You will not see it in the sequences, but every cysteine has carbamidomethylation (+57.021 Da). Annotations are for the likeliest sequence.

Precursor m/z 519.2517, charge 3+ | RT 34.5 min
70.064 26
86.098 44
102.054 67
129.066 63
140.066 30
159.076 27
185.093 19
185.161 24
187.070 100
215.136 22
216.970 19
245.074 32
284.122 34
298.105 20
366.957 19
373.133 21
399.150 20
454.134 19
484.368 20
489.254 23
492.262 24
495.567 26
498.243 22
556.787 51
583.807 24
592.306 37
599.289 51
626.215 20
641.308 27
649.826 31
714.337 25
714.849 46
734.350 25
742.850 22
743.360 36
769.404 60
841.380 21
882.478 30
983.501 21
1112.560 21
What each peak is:
498.243 → y4
599.289 → y5
769.404 → y7
882.478 → y8
492.262 → y9^2+
1112.560 → y10
556.787 → y10^2+
592.306 → y11^2+
649.826 → y12^2+
714.337 → y13^2+
742.850 → y14^2+
495.567 → y14^3+
129.066 → b2
373.133 → b4
641.308 → y12-17^2+
734.350 → y14-17^2+
159.076 → internal-TG
187.070 → internal-GE
215.136 → internal-TL
245.074 → internal-ED
86.098 → imm. L/I
102.054 → imm. E
Assignment: AGEDAETLGLTGHER (99%)
Mods: none | Formula: C63H102N20O26 | Monoisotopic mass: 1554.7274 Da | Mass error: +3.8 ppm | Matched intensity: 65% | Cleavages seen: 10 of 14 | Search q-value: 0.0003 | Order taken from the database: G9-L10, G12-R15

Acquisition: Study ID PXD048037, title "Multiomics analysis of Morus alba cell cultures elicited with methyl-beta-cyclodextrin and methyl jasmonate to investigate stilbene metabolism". Sample source (organism): Morus alba. Experimental condition: material: suspension culture cells; extract: total protein, phenol extraction, tryptic digest. Digestion was done with trypsin. The spectra come from 6550 iFunnel Q-TOF LC/MS, and fragmentation was by CID.